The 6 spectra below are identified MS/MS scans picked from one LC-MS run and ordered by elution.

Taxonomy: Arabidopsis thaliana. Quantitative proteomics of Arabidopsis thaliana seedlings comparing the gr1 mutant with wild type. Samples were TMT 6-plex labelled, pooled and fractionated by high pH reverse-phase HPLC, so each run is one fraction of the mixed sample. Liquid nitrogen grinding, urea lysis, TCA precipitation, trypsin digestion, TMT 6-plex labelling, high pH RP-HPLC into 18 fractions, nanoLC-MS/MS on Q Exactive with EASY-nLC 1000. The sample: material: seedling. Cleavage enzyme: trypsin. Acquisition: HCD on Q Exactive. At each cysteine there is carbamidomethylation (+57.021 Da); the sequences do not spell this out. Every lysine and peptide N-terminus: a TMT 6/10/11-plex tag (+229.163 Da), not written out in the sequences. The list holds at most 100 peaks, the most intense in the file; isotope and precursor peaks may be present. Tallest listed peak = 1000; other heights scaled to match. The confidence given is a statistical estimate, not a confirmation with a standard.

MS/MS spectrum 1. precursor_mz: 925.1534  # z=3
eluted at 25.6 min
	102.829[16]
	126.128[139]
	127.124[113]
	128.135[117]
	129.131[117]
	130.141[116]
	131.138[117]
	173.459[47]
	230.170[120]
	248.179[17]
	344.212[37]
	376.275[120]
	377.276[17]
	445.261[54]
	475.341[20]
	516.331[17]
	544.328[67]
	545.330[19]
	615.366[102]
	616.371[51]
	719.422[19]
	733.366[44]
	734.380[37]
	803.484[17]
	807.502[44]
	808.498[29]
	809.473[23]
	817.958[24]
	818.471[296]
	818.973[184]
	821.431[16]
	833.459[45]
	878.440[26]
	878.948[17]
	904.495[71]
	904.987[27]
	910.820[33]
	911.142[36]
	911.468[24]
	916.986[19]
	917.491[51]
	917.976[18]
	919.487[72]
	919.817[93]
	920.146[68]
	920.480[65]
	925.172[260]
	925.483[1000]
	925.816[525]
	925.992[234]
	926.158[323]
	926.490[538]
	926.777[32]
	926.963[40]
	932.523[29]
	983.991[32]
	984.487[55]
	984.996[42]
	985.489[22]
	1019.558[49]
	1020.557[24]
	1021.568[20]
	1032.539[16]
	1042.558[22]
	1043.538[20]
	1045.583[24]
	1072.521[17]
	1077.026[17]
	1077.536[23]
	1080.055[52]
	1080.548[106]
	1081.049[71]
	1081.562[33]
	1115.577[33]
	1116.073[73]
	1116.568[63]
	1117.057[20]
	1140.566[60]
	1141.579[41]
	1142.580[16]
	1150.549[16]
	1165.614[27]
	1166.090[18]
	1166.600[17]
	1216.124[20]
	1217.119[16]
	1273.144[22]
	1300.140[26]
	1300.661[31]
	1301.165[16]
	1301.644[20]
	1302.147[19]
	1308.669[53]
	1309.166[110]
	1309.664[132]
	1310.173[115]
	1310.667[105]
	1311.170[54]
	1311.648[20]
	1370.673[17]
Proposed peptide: NTVAPTTQVVYSQNPDANFVK + a sodium ion in place of a proton (+21.982 Da) (site open)
Probability: 0.90
What each peak is:
- 126.128: reporter
- 230.170: intact tag
- 376.275: y1
- 128.135: reporter
- 129.131: reporter
- 131.138: reporter
- 130.141: reporter
- 127.124: reporter
- 1080.548: y17(2+) isotope
- 615.366: b4
- 919.817: parent-17(3+) isotope
- 1116.073: y18(2+) isotope
- 919.487: parent-17(3+)
- 1081.049: y17(2+) 2nd isotope
- 920.146: parent-17(3+) 2nd isotope
- 544.328: b3
- 920.480: parent-17(3+) 3rd isotope
- 1116.568: y18(2+) 2nd isotope
- 445.261: b2
- 1080.055: y17(2+)
- 616.371: b4 isotope
- 807.502: y5
- 344.212: b1
- 1115.577: y18(2+)
- 1042.558: b8
- 475.341: y2
- 545.330: b3 isotope
- 719.422: y4-17
- 1370.673: y10
- 377.276: y1 isotope
- 516.331: a3

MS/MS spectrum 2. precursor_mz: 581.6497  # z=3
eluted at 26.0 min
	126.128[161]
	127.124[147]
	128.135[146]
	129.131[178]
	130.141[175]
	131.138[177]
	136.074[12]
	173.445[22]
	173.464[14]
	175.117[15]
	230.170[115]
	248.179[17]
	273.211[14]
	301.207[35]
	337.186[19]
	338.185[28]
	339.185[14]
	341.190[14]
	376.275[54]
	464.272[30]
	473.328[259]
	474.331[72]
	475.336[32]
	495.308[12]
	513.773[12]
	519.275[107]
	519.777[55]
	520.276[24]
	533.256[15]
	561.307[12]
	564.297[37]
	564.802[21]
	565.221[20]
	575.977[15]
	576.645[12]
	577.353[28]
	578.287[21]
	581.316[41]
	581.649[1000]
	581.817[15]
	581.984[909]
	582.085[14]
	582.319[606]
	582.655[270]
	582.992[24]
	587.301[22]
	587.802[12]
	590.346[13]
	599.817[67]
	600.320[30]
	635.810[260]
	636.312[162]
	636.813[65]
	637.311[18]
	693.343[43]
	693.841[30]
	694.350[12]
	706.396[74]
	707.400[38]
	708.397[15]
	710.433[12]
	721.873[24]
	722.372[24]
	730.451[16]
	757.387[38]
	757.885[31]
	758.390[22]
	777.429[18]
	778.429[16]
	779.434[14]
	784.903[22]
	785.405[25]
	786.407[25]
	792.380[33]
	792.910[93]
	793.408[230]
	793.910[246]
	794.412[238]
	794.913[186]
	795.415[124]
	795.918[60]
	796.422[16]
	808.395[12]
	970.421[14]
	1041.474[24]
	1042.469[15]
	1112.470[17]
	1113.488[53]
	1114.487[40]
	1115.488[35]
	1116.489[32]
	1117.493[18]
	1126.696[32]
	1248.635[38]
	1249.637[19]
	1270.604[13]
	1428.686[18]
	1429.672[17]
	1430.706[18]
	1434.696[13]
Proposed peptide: AYIEALNEDPK + a sodium ion in place of a proton (+21.982 Da) (site open)
Probability: 0.90
Species: Arabidopsis thaliana
What each peak is:
- 581.649: parent(3+)
- 581.984: parent(3+) isotope
- 582.319: parent(3+) 2nd isotope
- 582.655: parent(3+) 3rd isotope
- 473.328: y2
- 129.131: reporter
- 131.138: reporter
- 130.141: reporter
- 126.128: reporter
- 127.124: reporter
- 128.135: reporter
- 230.170: intact tag
- 519.275: y7(2+)
- 706.396: b4
- 474.331: y2 isotope
- 519.777: y7(2+) isotope
- 376.275: y1
- 707.400: b4 isotope
- 301.207: b1
- 475.336: y2 2nd isotope
- 464.272: b2
- 577.353: b3
- 520.276: y7(2+) 2nd isotope
- 722.372: y10(2+) isotope
- 721.873: y10(2+)
- 777.429: b5
- 778.429: b5 isotope
- 575.977: parent-17(3+)
- 708.397: b4 2nd isotope
- 779.434: b5 2nd isotope
- 273.211: a1
- 1270.604: b9
- 136.074: Imm-Y

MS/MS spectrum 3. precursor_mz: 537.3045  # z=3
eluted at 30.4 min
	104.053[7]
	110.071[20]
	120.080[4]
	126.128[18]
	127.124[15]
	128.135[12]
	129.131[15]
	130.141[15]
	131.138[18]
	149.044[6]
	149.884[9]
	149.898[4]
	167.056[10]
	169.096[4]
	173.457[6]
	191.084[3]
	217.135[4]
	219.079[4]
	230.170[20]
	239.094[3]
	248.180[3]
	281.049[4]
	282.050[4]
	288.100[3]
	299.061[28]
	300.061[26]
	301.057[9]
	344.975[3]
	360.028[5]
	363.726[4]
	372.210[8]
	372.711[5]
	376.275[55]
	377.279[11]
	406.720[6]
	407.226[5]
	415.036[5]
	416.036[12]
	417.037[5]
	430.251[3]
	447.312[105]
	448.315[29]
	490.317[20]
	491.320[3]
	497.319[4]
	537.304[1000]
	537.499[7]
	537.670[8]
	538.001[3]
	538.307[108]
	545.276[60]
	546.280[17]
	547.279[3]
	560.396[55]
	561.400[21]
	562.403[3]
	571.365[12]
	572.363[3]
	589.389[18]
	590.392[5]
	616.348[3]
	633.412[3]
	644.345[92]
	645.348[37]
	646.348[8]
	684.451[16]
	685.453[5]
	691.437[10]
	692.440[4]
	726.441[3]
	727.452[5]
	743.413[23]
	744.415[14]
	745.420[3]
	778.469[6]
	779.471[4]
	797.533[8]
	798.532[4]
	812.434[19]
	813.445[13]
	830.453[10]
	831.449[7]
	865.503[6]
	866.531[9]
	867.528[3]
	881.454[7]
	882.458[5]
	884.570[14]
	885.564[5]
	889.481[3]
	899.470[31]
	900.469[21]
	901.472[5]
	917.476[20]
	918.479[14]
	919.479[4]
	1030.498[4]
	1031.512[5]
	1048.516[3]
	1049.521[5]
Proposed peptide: AEDVVSSMLAK at M+2
Probability: 0.90
PTMs: only the fixed ones; Residues whose order the peaks leave open: A1-E2
What each peak is:
- 447.312: y2
- 644.345: b4
- 545.276: b3
- 560.396: y3
- 376.275: y1
- 645.348: b4 isotope
- 899.470: b7-18
- 448.315: y2 isotope
- 743.413: b5
- 561.400: y3 isotope
- 900.469: b7-18 isotope
- 230.170: intact tag
- 917.476: b7
- 812.434: b6-18
- 126.128: reporter
- 131.138: reporter
- 546.280: b3 isotope
- 127.124: reporter
- 130.141: reporter
- 129.131: reporter
- 918.479: b7 isotope
- 744.415: b5 isotope
- 128.135: reporter
- 377.279: y1 isotope
- 691.437: y4
- 646.348: b4 2nd isotope
- 104.053: Imm-M
- 865.503: y6
- 778.469: y5
- 1049.521: b8 isotope
- 901.472: b7-18 2nd isotope
- 1030.498: b8-18
- 692.440: y4 isotope
- 919.479: b7 2nd isotope
- 779.471: y5 isotope
- 219.079: internal SM
- 1048.516: b8
- 547.279: b3 2nd isotope
- 889.481: a7
- 616.348: a4
- 430.251: b2
- 745.420: b5 2nd isotope
- 191.084: internal SM-28
- 562.403: y3 2nd isotope

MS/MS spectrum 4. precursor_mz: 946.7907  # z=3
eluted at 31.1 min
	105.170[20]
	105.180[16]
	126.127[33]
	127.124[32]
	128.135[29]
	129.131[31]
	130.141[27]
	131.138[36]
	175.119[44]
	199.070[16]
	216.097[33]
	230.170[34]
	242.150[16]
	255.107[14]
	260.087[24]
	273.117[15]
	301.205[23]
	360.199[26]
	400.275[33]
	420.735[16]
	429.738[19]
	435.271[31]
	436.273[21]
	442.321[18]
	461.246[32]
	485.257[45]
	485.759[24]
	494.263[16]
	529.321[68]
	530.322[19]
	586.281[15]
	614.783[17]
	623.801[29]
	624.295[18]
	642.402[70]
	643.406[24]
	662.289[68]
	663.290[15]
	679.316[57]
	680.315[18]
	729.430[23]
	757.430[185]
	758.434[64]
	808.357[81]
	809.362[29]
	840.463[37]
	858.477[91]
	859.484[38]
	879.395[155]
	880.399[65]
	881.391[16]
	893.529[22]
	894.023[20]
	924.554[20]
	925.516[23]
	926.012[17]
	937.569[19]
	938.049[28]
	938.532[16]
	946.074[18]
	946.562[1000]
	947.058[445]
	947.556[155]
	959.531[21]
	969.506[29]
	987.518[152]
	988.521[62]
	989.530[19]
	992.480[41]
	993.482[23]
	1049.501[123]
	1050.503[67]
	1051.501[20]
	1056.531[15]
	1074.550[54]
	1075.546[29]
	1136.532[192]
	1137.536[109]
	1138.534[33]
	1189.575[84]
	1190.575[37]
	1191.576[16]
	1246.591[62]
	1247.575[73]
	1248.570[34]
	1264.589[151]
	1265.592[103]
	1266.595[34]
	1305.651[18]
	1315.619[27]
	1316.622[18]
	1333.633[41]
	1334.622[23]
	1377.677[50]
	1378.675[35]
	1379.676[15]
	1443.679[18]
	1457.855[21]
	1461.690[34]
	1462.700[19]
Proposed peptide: AVELDTESDGSQIQSGLAEW(+31.99)TGQR
Probability: 0.90
PTMs: dioxidation on W20; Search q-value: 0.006; Species: Arabidopsis thaliana; Residues whose order the peaks leave open: G22-Q23
What each peak is:
- 1136.532: y10
- 757.430: b5
- 879.395: y7
- 987.518: b7
- 1264.589: y11
- 1049.501: y9
- 1137.536: y10 isotope
- 1265.592: y11 isotope
- 858.477: b6
- 1189.575: b9
- 808.357: y6
- 1247.575: y11-17
- 642.402: b4
- 662.289: y5-17
- 529.321: b3
- 1050.503: y9 isotope
- 880.399: y7 isotope
- 758.434: b5 isotope
- 1246.591: b10
- 988.521: b7 isotope
- 679.316: y5
- 1074.550: b8
- 1377.677: y12
- 175.119: y1
- 1333.633: b11
- 992.480: y8
- 859.484: b6 isotope
- 840.463: b6-18
- 1190.575: b9 isotope
- 131.138: reporter
- 1378.675: y12 isotope
- 1266.595: y11 2nd isotope
- 230.170: intact tag
- 1248.570: y11-17 isotope
- 1461.690: b12
- 216.097: internal SQ
- 126.127: reporter
- 1138.534: y10 2nd isotope
- 400.275: b2
- 461.246: y4
- 127.124: reporter
- 129.131: reporter
- 128.135: reporter
- 809.362: y6 isotope
- 1075.546: b8 isotope
- 969.506: b7-18
- 130.141: reporter
- 1315.619: b11-18
- 360.199: y3
- 643.406: b4 isotope
- 260.087: internal SDG
- 993.482: y8 isotope
- 301.205: b1
- 729.430: a5
- 1051.501: y9 2nd isotope
- 1462.700: b12 isotope
- 530.322: b3 isotope
- 989.530: b7 2nd isotope
- 1316.622: b11-18 isotope
- 680.315: y5 isotope
- 1443.679: b12-18
- 242.150: internal QI
- 1191.576: b9 2nd isotope
- 273.117: internal GSQ
- 1379.676: y12 2nd isotope
- 663.290: y5-17 isotope
- 1056.531: b8-18
- 255.107: internal GSQ-18

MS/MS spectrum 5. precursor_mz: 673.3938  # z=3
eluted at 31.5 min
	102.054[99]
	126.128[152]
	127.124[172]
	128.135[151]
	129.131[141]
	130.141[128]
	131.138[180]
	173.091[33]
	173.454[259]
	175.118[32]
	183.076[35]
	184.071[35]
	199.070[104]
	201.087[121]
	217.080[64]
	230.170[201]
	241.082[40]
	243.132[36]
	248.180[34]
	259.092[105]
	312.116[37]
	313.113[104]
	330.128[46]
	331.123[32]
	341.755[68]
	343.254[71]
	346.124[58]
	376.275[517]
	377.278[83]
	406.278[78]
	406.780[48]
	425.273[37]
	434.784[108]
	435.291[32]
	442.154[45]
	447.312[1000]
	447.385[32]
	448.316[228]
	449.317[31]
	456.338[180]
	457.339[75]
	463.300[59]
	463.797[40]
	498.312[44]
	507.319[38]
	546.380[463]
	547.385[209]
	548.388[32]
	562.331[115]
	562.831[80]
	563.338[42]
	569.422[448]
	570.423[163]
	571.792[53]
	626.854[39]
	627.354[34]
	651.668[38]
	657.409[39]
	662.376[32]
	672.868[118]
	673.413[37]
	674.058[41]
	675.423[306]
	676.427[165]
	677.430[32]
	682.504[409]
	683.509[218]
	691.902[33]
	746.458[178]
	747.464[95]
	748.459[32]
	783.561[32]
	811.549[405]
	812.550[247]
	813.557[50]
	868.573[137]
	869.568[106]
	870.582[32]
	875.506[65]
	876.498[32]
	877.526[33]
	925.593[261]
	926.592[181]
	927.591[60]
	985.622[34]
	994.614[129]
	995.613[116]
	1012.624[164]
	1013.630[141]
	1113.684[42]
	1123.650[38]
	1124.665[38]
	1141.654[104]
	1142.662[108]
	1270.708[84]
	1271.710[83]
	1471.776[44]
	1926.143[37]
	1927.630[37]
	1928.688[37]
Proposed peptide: LLILEGGSEEAEVAK at M+2
Probability: 0.99
PTMs: only the fixed ones; Residues whose order the peaks leave open: none
What each peak is:
- 447.312: y2
- 376.275: y1
- 546.380: y3
- 569.422: b3
- 682.504: b4
- 811.549: b5
- 675.423: y4
- 925.593: b7
- 812.550: b5 isotope
- 448.316: y2 isotope
- 683.509: b4 isotope
- 547.385: y3 isotope
- 230.170: intact tag
- 926.592: b7 isotope
- 131.138: reporter
- 456.338: b2
- 746.458: y5
- 127.124: reporter
- 676.427: y4 isotope
- 1012.624: b8
- 570.423: b3 isotope
- 126.128: reporter
- 128.135: reporter
- 1013.630: b8 isotope
- 129.131: reporter
- 868.573: b6
- 994.614: b8-18
- 130.141: reporter
- 201.087: internal EA
- 995.613: b8-18 isotope
- 259.092: internal EE
- 199.070: internal SE-18
- 102.054: Imm-E
- 747.464: y5 isotope
- 1270.708: b10
- 1271.710: b10 isotope
- 377.278: y1 isotope
- 457.339: b2 isotope
- 343.254: b1
- 875.506: y6
- 217.080: internal SE
- 927.591: b7 2nd isotope
- 346.124: internal SEE
- 813.557: b5 2nd isotope
- 330.128: internal EEA
- 241.082: internal EE-18
- 657.409: y4-18
- 1123.650: b9-18
- 312.116: internal EEA-18
- 243.132: internal LE
- 183.076: internal EA-18
- 173.091: internal EA-28
- 677.430: y4 2nd isotope
- 548.388: y3 2nd isotope
- 331.123: internal EGGS
- 449.317: y2 2nd isotope

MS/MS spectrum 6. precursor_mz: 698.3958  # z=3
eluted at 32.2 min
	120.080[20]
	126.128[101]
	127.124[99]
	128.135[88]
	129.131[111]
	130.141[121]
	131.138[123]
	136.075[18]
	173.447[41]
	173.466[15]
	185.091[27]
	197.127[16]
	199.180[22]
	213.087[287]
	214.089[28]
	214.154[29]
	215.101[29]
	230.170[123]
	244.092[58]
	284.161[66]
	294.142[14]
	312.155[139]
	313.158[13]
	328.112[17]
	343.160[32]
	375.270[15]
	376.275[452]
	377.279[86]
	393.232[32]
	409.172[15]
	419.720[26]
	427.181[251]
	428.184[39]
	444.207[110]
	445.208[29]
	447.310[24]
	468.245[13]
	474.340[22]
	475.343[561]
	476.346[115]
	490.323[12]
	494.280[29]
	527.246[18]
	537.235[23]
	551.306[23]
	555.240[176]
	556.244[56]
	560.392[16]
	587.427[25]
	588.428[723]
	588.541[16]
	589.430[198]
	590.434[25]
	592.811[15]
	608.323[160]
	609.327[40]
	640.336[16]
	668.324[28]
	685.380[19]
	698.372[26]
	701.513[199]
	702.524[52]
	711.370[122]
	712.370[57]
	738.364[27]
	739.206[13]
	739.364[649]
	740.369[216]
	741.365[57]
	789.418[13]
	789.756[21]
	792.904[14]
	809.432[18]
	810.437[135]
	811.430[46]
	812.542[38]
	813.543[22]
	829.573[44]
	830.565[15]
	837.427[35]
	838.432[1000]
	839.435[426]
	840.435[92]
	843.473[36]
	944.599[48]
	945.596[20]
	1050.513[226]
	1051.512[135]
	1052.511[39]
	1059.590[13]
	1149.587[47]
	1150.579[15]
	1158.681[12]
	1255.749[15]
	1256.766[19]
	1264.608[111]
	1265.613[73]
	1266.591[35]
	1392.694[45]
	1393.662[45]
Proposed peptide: YTGGMVPDVN(+0.98)QIIVK
Probability: 0.99
PTMs: deamidation on N10; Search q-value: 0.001; Residues whose order the peaks leave open: P7-D8
What each peak is:
- 838.432: b6
- 588.428: y3
- 739.364: b5
- 475.343: y2
- 376.275: y1
- 839.435: b6 isotope
- 213.087: internal PD
- 427.181: internal PDVN(+0.98)
- 1050.513: b8
- 740.369: b5 isotope
- 701.513: y4
- 589.430: y3 isotope
- 555.240: internal PDVN(+0.98)Q
- 608.323: b4
- 312.155: internal VPD
- 1051.512: b8 isotope
- 810.437: a6
- 230.170: intact tag
- 131.138: reporter
- 711.370: a5
- 130.141: reporter
- 476.346: y2 isotope
- 1264.608: b10
- 129.131: reporter
- 126.128: reporter
- 127.124: reporter
- 840.435: b6 2nd isotope
- 128.135: reporter
- 377.279: y1 isotope
- 1265.613: b10 isotope
- 244.092: internal N(+0.98)Q
- 712.370: a5 isotope
- 556.244: internal PDVN(+0.98)Q isotope
- 944.599: y6
- 1149.587: b9
- 829.573: y5
- 609.327: b4 isotope
- 428.184: internal PDVN(+0.98) isotope
- 1052.511: b8 2nd isotope
- 812.542: y5-17
- 393.232: b1
- 343.160: internal VN(+0.98)Q
- 494.280: b2
- 215.101: internal DV
- 214.089: internal PD isotope
- 668.324: internal PDVN(+0.98)QI
- 185.091: internal PD-28
- 590.434: y3 2nd isotope
- 551.306: b3
- 813.543: y5-17 isotope
- 945.596: y6 isotope
- 136.075: Imm-Y
- 197.127: internal VP
- 1255.749: y9
- 313.158: internal VPD isotope